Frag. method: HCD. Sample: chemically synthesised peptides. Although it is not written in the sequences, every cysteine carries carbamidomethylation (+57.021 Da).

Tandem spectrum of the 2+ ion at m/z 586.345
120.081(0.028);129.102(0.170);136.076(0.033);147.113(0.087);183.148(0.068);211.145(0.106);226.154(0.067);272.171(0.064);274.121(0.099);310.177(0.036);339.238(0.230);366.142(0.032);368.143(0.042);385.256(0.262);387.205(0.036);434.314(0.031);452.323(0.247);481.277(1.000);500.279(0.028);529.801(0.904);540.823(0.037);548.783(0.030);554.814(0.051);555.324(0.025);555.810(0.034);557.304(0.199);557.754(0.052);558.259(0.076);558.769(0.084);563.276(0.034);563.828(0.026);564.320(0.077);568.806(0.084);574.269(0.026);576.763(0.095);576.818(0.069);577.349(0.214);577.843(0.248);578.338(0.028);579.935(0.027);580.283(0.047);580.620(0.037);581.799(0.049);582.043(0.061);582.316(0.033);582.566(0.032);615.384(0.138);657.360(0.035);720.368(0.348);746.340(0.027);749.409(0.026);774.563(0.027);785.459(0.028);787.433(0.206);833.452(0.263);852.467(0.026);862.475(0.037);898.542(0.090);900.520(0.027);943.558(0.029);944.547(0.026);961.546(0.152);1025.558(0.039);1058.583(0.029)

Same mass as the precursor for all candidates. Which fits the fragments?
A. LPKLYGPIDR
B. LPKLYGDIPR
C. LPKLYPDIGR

(B)

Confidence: 99%
Assigned peaks: imm. Y at 136.076; a2 at 183.148; b2 at 211.145; internal PK at 226.154; y2 at 272.171; b3 at 339.238; y3 at 385.256; b4-H2O at 434.314; b4 at 452.323; y8(2+) at 481.277; y4 at 500.279; y9(2+) at 529.801; y5 at 557.304; b5 at 615.384; y6 at 720.368; b7 at 787.433; y7 at 833.452; b8 at 900.520; y8 at 961.546